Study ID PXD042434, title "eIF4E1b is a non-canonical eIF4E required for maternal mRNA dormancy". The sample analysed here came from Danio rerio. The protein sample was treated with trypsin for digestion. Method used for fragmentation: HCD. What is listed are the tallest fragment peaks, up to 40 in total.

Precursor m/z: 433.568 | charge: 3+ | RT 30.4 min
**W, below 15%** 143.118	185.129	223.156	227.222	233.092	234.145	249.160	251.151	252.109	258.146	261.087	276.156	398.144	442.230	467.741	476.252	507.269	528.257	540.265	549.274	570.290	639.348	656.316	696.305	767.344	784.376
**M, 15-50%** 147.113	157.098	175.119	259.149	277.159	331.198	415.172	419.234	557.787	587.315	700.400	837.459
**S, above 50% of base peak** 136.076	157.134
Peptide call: ALYNHIQQPSK, probability 0.99
PTMs: none
Molecular formula: C58H91N17O17
Theoretical neutral mass: 1297.6779 Da
Matched intensity: 74%
Protein: Eukaryotic translation initiation factor 4E family member 1c isoform X1 (eif4e1c, A0AC58H109)
Protein positions: 87-97
Protein's organism: Danio rerio
Observed mass: 1297.682 Da
Specificity: one end was not made by the enzyme
Stretches of unproven order: A1-L2
Peak identities: 147.113: y1 +K; 234.145: y2 +S; 331.198: y3 +P; 587.315: y5 +QQ; 700.400: y6 +I; 837.459: y7 +H; 419.234: y7^2; 476.252: y8^2 +N; 557.787: y9^2 +Y; 185.129: b2 +AL; 157.098: y3-H2O^2; 442.230: y4-NH3; 570.290: y5-NH3; 467.741: y8-NH3^2; 549.274: y9-NH3^2; 157.134: a2; 223.156: int HI-CO; 251.151: int HI; 252.109: int NH; 415.172: int YNH; 507.269: int HIQQ; 528.257: int LYNH; 136.076: immonium Y